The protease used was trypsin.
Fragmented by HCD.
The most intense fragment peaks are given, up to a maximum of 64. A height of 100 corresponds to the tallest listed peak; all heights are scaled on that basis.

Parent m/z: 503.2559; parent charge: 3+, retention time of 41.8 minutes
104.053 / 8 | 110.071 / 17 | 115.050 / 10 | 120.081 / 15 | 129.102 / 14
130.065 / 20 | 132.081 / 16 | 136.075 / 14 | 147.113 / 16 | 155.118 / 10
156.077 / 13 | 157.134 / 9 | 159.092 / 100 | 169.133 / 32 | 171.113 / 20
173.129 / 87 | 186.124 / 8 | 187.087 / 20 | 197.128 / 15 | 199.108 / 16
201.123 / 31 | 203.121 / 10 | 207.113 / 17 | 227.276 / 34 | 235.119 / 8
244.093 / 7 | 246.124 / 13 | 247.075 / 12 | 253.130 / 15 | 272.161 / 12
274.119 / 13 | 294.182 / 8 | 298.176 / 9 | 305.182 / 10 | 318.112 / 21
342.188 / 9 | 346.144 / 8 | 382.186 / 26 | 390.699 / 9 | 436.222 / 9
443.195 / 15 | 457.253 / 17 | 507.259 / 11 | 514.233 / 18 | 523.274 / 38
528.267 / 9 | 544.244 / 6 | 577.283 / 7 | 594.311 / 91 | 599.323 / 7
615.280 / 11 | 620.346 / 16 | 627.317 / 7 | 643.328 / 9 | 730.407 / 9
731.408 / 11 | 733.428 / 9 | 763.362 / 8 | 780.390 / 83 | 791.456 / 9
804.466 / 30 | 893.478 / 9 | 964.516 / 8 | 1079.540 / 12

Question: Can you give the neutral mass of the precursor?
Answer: Using (m/z − 1.00728) × 3, the mass is 1506.746 Da.

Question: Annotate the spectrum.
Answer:
104.05: Imm-M
110.07: Imm-H
156.08: y(1)
159.09: Imm-W
169.13: PV-CO internal
171.11: a(2)
197.13: PV internal
199.11: b(2)
235.12: y(2)-H2O
247.08: MD internal
253.13: y(2)
298.18: b(3)
318.11: MDA internal
342.19: ANR internal
346.14: VMD internal
382.19: y(6)-NH3++
390.70: y(6)++
443.20: PVMD internal
514.23: PVMDA internal
523.27: y(4)
528.27: WANR internal
544.24: b(5)
577.28: y(5)-NH3
594.31: y(5)
615.28: b(6)
627.32: PVMDAL internal
763.36: y(6)-NH3
780.39: y(6)
893.48: y(7)
964.52: y(8)
1079.54: y(9)

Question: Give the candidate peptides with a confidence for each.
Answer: TPVMDALWANRPH (99%)

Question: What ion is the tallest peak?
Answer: The signal at m/z 159.092 is annotated Imm-W: the immonium ion of tryptophan.